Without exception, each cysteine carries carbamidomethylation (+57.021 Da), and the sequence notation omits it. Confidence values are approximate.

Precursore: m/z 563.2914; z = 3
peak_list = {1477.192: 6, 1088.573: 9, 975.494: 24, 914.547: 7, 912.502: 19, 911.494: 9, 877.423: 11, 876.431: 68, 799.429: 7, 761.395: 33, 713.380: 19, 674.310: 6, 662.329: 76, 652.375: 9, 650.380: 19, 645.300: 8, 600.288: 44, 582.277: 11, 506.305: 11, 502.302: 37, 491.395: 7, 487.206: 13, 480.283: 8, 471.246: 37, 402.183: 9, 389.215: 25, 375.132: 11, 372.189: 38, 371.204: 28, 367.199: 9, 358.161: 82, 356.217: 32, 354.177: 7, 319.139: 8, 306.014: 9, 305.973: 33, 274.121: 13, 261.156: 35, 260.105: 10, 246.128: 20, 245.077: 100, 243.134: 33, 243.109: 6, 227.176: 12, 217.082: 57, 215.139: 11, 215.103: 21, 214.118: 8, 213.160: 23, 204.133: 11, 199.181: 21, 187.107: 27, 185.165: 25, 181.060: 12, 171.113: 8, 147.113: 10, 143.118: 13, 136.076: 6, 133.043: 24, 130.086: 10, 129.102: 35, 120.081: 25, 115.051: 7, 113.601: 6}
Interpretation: DELIEIVDVCIQNK - 99%
Calculated mass: 1686.8498 Da
Bonds covered: 12 of 13
Protein: Aminotransferase (aspC, Q18CJ7)
Location: 182-195
Neutral mass: 1686.852 Da
Annotation: 129.102 = y1-H2O+, 130.086 = y1-NH3+, 133.043 = Imm-C(cam), 147.113 = y1+, 185.165 = int. IV-CO, 187.107 = int. VD-CO, 199.181 = int. LI-CO, 213.160 = int. IV, 215.103 = int. VD, 215.139 = int. EL-CO, 217.082 = a2+, 227.176 = int. LI, 243.109 = int. QN, 243.134 = int. EL, 245.077 = b2+, 246.128 = int. CI-CO, 260.105 = int. VC, 261.156 = y2+, 274.121 = int. CI, 356.217 = int. ELI, 358.161 = b3+, 371.204 = y3-H2O+, 372.189 = y3-NH3+, 375.132 = int. DVC, 389.215 = y3+, 402.183 = int. CIQ, 471.246 = b4+, 502.302 = y4+, 582.277 = b5-H2O+, 600.288 = b5+, 645.300 = y5-NH3+, 662.329 = y5+, 761.395 = y6+, 876.431 = y7+, 975.494 = y8+, 1088.573 = y9+

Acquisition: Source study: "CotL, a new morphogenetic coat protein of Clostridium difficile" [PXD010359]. Taxonomy: Clostridioides difficile 630. Conditions of this sample: strain: 630; material: spores; extract: total spore proteins, urea 8 M. Protein cleavage by trypsin. MS/MS on Q Exactive HF, fragmentation by HCD.